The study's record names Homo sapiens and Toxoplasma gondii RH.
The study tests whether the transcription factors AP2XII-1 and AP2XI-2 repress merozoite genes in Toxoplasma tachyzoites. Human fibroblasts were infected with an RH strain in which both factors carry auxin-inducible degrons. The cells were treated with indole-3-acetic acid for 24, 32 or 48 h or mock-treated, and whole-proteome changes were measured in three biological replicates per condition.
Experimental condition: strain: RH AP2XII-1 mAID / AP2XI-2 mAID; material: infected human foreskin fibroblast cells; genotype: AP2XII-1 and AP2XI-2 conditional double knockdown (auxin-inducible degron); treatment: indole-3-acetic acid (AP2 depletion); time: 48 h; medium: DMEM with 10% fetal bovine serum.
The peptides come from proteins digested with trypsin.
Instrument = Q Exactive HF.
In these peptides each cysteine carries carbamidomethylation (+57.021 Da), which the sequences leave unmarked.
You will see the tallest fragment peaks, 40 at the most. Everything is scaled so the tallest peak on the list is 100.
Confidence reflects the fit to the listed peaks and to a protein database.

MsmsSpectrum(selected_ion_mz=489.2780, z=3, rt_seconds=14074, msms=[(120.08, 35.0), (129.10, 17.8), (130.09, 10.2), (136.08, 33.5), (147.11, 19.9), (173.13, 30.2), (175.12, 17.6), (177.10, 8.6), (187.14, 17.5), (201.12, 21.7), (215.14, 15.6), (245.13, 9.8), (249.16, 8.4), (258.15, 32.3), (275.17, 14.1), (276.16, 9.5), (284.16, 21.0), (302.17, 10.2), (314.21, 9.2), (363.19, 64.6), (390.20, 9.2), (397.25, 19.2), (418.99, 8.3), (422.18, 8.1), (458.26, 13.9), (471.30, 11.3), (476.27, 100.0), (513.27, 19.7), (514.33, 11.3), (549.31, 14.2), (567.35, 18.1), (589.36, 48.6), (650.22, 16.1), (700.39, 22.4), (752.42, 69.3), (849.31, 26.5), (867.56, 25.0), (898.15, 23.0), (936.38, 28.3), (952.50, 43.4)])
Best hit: SLTLVAEYIISEK (secure)
Molecular formula: C67H112N14O22
Calculated monoisotopic mass: 1464.8076 Da
Precursor mass error: +3.1 ppm
Explained intensity: 68%
Measured neutral mass: 1464.812 Da
Assignments: y1-H2O (129.10), y1-NH3 (130.09), Imm-Y (136.08), y1 (147.11), a2 (173.13), int(LT-CO) (187.14), b2 (201.12), int(LT) (215.14), y2-H2O (258.15), y2 (276.16), b3-H2O (284.16), b3 (302.17), int(TLV) (314.21), y3 (363.19), b4-H2O (397.25), y4-H2O (458.26), y4 (476.27), b5 (514.33), b6-H2O (567.35), y5 (589.36), y6 (752.42), y8 (952.50)